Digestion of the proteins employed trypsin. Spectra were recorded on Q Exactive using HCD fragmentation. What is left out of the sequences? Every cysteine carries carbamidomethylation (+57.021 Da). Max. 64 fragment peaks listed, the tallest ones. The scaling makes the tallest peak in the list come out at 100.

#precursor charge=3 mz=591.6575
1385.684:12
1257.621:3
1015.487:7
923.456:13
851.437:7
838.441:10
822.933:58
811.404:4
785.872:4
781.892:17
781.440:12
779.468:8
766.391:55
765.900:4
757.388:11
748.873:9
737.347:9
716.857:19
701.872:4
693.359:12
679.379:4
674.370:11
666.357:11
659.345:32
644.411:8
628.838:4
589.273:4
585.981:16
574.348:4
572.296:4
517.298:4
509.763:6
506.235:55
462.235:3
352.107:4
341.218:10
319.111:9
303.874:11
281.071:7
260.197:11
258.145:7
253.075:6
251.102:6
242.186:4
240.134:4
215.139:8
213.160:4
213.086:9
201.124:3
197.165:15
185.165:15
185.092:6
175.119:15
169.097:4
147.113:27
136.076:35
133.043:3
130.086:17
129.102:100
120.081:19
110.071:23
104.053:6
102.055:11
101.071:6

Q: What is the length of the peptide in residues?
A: The peptide is 14 residues long.

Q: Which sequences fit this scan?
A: KLVDERECLLEQIK (confidence 0.99)

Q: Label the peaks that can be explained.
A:
* 101.07 = immonium Q
* 102.06 = immonium E
* 129.10 = y1-H2O
* 130.09 = y1-NH3
* 133.04 = immonium C(cam)
* 147.11 = y1
* 242.19 = b2
* 260.20 = y2
* 517.30 = y4
* 572.30 = b9^2
* 585.98 = prec-NH3^3
* 628.84 = b10^2
* 659.35 = y10^2
* 693.36 = b11^2
* 716.86 = y11^2
* 748.87 = b12-NH3^2
* 757.39 = b12^2
* 766.39 = y12^2
* 822.93 = y13^2

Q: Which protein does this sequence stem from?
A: Isoform 4 of Leucine-rich repeat flightless-interacting protein 1 (LRRFIP1, Q32MZ4-4), residues 492 to 505.